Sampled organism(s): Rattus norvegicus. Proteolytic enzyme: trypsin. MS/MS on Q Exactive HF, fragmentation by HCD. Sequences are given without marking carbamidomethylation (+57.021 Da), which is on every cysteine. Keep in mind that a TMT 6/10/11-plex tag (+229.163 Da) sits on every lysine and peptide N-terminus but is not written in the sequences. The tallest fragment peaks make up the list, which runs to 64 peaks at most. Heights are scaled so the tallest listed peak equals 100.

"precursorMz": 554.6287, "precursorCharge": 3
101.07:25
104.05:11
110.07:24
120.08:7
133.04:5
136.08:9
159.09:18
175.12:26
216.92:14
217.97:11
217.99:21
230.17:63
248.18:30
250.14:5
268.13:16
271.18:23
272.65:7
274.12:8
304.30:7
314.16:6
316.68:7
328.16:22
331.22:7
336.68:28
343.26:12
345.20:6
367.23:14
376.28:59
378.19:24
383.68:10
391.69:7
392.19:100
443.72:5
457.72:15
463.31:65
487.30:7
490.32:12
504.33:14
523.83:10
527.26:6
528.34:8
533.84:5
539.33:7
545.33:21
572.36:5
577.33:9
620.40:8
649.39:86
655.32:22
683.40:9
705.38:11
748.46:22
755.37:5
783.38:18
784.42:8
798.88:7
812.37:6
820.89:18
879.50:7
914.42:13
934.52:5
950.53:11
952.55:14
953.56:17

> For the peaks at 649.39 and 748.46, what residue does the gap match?
A difference of 99.07 is observed; it matches valine (V), residue mass 99.07.

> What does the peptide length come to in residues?
A total of 9 residues.

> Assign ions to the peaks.
392.19 -> b4^2 | 649.39 -> y3 | 463.31 -> y2 | 230.17 -> whole tag | 376.28 -> y1 | 101.07 -> imm Q | 110.07 -> imm H | 655.32 -> b3 | 748.46 -> y4 | 328.16 -> b3^2 | 783.38 -> b4 | 159.09 -> imm W | 457.72 -> b5^2 | 367.23 -> b1 | 914.42 -> b5 | 104.05 -> imm M | 383.68 -> b4-NH3^2 | 274.12 -> internal WS | 879.50 -> y5 | 316.68 -> y3-NH3^2 | 527.26 -> b2 | 133.04 -> imm C(cam)

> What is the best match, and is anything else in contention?
HCQQMVWSK (confidence 99%)

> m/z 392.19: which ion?
The signal at m/z 392.19 corresponds to b4^2, namely the first 4 residues (HCQQ), charge 2+.

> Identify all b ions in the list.
b1, b2, b3, b4 and b5.